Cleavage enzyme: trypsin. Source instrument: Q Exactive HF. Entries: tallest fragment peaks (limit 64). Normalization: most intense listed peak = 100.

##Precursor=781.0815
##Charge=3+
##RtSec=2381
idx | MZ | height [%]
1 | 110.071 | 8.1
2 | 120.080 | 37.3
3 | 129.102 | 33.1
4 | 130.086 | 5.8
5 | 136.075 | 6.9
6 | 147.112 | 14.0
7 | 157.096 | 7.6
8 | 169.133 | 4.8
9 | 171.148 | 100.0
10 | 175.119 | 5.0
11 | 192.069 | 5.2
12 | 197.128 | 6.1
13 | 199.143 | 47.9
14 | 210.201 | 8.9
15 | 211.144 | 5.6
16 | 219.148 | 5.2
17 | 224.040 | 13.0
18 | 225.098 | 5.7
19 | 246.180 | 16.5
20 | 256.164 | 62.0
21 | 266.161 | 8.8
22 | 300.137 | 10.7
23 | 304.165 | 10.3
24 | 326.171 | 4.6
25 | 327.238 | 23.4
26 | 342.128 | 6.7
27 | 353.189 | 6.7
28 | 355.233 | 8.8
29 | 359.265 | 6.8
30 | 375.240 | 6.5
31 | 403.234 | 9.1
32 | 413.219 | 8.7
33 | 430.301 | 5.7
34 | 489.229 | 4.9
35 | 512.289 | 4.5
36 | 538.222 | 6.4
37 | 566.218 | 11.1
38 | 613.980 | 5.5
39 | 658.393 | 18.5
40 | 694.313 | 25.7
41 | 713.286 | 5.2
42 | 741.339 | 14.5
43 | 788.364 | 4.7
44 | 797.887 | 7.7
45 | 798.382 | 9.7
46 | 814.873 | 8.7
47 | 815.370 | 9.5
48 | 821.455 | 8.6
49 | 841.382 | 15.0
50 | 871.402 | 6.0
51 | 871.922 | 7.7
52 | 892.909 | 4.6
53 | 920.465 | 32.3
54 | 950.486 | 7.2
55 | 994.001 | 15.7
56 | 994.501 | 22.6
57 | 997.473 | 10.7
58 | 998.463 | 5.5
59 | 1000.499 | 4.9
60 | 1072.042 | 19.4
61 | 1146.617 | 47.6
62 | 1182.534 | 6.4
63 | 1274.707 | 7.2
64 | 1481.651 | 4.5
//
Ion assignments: 147.112 -> y1 | 246.180 -> y2 | 359.265 -> y3 | 430.301 -> y4 | 658.393 -> y6 | 821.455 -> y7 | 1146.617 -> y10 | 1274.707 -> y11 | 920.465 -> y16^2 | 994.001 -> y17^2 | 1072.042 -> y19^2 | 199.143 -> b2 | 256.164 -> b3 | 355.233 -> b4 | 129.102 -> y1-H2O | 130.086 -> y1-NH3 | 171.148 -> a2 | 327.238 -> a4 | 157.096 -> int. VG | 169.133 -> int. PV-CO | 197.128 -> int. PV | 225.098 -> int. SH | 266.161 -> int. HK | 300.137 -> int. PMA | 304.165 -> int. GVF | 326.171 -> int. PVE | 342.128 -> int. PED | 353.189 -> int. SHK | 403.234 -> int. VGVF | 413.219 -> int. PMAI | 489.229 -> int. PVEY | 512.289 -> int. PMAIV | 566.218 -> int. PEDSH | 694.313 -> int. PEDSHK | 110.071 -> imm H | 120.080 -> imm F | 136.075 -> imm Y | 994.501 -> y17^2 isotope
ID: VVGVFPEDSHKPVEYPMAIVK
Estimated confidence: very high, 99%
Modified residues: none | Calculated monoisotopic mass: 2340.2188 Da | Mass error: +1.7 ppm | Matched intensity: 78% | Bond coverage: 12 of 20